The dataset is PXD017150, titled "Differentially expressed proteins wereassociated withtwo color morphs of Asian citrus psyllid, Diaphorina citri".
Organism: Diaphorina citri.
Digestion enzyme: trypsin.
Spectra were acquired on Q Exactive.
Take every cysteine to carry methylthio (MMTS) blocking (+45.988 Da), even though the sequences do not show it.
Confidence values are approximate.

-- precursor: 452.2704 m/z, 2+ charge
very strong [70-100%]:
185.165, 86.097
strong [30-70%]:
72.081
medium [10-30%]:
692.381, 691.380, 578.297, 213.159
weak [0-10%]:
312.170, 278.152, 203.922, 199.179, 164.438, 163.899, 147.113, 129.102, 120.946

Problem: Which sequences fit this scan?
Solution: {"VLIASAAMK": "very high, 99%"}

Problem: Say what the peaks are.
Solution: 72.081: imm(V), 86.097: imm(L/I), 129.102: y1-H2O, 147.113: y1, 185.165: a2, 213.159: b2, 278.152: y2, 578.297: y6, 691.380: y7